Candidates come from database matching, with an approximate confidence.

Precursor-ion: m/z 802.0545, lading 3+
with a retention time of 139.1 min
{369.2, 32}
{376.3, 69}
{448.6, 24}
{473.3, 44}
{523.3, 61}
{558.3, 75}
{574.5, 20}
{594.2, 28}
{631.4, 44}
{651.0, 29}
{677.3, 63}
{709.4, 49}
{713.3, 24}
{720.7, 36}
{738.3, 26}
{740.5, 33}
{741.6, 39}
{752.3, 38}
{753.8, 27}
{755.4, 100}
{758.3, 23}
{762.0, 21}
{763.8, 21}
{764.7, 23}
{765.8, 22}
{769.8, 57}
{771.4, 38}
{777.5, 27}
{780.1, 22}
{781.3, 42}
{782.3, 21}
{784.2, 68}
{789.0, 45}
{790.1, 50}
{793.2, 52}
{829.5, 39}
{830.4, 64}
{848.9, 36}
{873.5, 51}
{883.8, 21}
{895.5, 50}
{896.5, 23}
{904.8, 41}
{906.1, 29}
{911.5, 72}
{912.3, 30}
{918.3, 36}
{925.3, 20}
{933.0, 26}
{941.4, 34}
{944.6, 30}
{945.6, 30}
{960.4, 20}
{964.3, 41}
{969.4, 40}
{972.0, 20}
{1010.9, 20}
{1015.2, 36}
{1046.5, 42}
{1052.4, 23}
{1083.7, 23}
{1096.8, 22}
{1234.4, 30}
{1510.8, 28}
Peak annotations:
376.3  y1 +K(tmt)
523.3  y2 +M(ox)
594.2  y3 +A
709.4  y4 +D
895.5  y5 +W
830.4  y11++
969.4  y13++ +YD
631.4  b6
755.4  b13++
906.1  b15++ +WD
941.4  b16++ +A
1015.2  b17++ +M(ox)
763.8  y10-NH3++ or y10-H2O++
896.5  y5 M+1
Match: LLLAGYDDFNC(cam)NIWDAM(ox)K(tmt)
P(correct): 90%
Other candidates: none found
Modifications: carbamidomethylation on C11, oxidation on M17 and a TMT 6/10/11-plex tag on K18
Precursor mass error: -1.0 ppm
Explained intensity: 27%
Protein match: Guanine nucleotide-binding protein G(I)/G(S)/G(T) subunit beta-2 (GNB2, P62879)
Position in protein: 284-301
Precursor neutral mass: 2403.142 Da
Order not fixed by the main ion series: L1-G5, D8-I13

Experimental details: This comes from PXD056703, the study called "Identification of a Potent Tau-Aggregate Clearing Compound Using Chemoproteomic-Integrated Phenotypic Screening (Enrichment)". The specimen is from Homo sapiens. The sample: strain: SH-SY5Y; material: cell lysate; extract: streptavidin enrichment of probe-labelled proteins. Protein cleavage by trypsin. Mass spectrometer: Orbitrap Fusion Lumos. Fragmentation method: CID. Fragment m/z values are accurate only to about 0.5.